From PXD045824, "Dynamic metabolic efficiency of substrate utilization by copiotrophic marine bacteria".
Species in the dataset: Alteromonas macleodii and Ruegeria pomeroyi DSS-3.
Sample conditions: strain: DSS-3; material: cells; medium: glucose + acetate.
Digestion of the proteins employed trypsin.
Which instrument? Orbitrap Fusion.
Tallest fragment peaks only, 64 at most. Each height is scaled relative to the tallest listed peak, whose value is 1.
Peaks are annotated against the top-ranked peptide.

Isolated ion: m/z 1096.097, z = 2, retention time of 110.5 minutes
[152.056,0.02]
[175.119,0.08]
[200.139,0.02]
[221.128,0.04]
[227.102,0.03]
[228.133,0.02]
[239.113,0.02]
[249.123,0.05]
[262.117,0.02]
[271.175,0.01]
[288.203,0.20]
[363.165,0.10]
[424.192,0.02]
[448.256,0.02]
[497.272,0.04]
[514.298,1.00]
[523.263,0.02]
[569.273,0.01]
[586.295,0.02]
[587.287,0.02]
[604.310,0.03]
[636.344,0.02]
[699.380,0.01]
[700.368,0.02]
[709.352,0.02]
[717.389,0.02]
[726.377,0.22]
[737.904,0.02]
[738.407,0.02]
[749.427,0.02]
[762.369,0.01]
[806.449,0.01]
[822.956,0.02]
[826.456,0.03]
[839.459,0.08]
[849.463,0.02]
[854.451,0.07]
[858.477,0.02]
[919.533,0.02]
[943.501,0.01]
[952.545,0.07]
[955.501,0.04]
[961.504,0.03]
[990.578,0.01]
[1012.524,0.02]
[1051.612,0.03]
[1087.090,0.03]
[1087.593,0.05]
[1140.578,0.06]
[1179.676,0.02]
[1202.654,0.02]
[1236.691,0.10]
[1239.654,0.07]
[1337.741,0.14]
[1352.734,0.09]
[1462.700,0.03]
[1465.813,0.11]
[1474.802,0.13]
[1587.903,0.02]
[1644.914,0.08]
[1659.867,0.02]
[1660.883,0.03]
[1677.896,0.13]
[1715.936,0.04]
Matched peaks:
514.298 y_4
726.377 y_6
288.203 y_2
1337.741 y_12
1474.802 y_13
1677.896 b_16
1465.813 b_14
1236.691 y_11
363.165 b_3
1352.734 b_13
1644.914 y_15
175.119 y_1
839.459 y_7
854.451 b_8
952.545 y_8
1239.654 b_12
1140.578 b_11
1087.593 prec-17^2
249.123 b_2
1715.936 y_16
221.128 a_2
955.501 b_9
497.272 y_4-17
1051.612 y_9
1660.883 b_16-17
1087.090 prec-18^2
826.456 a_8
604.310 b_6
227.102 internal PE
200.139 internal NI-28
586.295 b_6-18
858.477 y_16^2
1179.676 y_10
738.407 y_13^2+i
737.904 y_13^2
717.389 b_7
709.352 y_6-17
239.113 internal HT
424.192 internal HTGQ
700.368 b_7-17
228.133 internal NI
587.287 b_6-17
822.956 y_15^2
262.117 internal FN
1012.524 b_10
849.463 y_16-18^2
699.380 b_7-18
943.501 b_18-18^2
271.175 y_2-17
Peptide call: TFNIAGLHTGQVIIPDPELR
Chance of being right: 99%
Formula: C99H159N27O29
Theoretical neutral mass: 2190.1797 Da
Explained intensity: 92%
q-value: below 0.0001
Residues the ladder does not order: T1-F2, P15-D16, P17-E18